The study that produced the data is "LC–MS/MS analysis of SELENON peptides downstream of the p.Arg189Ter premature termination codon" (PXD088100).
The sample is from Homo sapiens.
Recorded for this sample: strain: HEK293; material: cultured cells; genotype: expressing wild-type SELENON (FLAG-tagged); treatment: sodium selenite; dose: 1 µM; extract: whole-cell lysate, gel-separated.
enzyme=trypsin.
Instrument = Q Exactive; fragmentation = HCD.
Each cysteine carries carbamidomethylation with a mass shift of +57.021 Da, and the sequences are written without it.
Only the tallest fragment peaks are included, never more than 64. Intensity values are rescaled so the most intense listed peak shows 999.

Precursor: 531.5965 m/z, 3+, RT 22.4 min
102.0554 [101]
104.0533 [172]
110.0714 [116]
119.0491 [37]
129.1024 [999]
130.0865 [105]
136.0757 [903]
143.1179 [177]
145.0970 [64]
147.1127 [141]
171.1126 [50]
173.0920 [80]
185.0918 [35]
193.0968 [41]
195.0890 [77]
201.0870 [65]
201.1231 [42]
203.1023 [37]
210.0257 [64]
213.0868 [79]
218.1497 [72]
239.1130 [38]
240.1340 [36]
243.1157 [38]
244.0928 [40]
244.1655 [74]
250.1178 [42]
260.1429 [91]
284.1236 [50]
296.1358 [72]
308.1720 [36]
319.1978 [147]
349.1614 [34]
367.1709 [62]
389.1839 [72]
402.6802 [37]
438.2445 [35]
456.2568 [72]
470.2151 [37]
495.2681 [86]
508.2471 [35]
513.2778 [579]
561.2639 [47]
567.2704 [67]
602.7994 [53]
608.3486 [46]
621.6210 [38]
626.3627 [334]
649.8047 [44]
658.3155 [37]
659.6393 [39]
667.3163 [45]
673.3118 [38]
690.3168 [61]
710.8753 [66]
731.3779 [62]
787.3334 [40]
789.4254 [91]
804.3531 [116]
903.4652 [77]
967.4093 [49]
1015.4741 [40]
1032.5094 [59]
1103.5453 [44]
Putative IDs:
* MKETAENYLGHTAK (99%)
Elemental formula: C68H109N19O23S
Theoretical neutral mass: 1591.7664 Da
Mass error: +0.8 ppm
From protein: Stress-70 protein, mitochondrial (HSPA9, P38646)
Organism: Homo sapiens
Peaks accounted for: imm(E) at 102.0554, imm(M) at 104.0533, imm(H) at 110.0714, y1-H2O at 129.1024, y1-NH3 at 130.0865, imm(Y) at 136.0757, int. LG-CO at 143.1179, int. TA-CO at 145.0970, y1 at 147.1127, int. LG at 171.1126, int. TA at 173.0920, int. GH at 195.0890, int. AE at 201.0870, y2-NH3 at 201.1231, y2 at 218.1497, int. HT at 239.1130, b2-NH3 at 243.1157, int. EN at 244.0928, b2 at 260.1429, int. GHT at 296.1358, int. LGH at 308.1720, y3 at 319.1978, int. GHTA at 367.1709, b3 at 389.1839, b7^2 at 402.6802, y4-H2O at 438.2445, y4 at 456.2568, y5-H2O at 495.2681, y9-NH3^2 at 508.2471, y5 at 513.2778, b5 at 561.2639, y11^2 at 602.7994, y6-H2O at 608.3486, y6 at 626.3627, y12-H2O^2 at 658.3155, y12^2 at 667.3163, b6 at 690.3168, y13^2 at 731.3779, b7-NH3 at 787.3334, y7 at 789.4254, b7 at 804.3531, y8 at 903.4652, b8 at 967.4093, y9-NH3 at 1015.4741, y9 at 1032.5094, y10 at 1103.5453